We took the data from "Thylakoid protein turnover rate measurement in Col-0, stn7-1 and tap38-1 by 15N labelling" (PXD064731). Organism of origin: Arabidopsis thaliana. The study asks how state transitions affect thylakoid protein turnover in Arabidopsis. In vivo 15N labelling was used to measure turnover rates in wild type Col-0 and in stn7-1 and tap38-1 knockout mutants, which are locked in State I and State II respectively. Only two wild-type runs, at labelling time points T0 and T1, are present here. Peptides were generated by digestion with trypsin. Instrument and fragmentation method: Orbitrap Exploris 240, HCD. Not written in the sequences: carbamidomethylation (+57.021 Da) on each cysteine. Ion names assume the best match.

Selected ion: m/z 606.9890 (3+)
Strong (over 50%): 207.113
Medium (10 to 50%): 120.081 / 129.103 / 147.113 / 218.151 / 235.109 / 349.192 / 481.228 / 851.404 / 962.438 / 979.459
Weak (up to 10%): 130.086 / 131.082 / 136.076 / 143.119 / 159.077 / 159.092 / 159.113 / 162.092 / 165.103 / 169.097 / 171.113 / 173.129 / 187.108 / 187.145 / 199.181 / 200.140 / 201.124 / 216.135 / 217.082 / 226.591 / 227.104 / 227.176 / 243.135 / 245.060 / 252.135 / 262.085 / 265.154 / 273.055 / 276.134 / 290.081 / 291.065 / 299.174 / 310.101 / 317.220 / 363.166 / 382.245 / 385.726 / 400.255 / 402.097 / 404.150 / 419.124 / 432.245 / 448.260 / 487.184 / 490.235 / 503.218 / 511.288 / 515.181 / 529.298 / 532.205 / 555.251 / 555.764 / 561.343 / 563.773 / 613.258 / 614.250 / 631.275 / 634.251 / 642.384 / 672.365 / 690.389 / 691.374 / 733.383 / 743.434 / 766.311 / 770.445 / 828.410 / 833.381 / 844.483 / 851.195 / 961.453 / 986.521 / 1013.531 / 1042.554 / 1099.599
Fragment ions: 147.113 is y1 +K, 317.220 is y3 +GL, 159.113 is y3 2+, 432.245 is y4 +N[Deamidated], 529.298 is y5 +P, 265.154 is y5 2+, 642.384 is y6 +L, 743.434 is y7 +T, 844.483 is y8 +T, 159.077 is b2 +AS, 400.255 is b4 +KL, 828.410 is b8, 129.103 is y1-H2O, 130.086 is y1-NH3, 382.245 is b4-H2O, 131.082 is a2, 120.081 is imm F
Best hit: ASKLPESDFTTLPN[Deamidated]GLK
Estimated probability: 90%
PTMs: deamidation on N14; Mass error: +2.2 ppm; Backbone bonds with an ion: 10 of 16; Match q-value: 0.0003; Precursor neutral mass: 1817.945 Da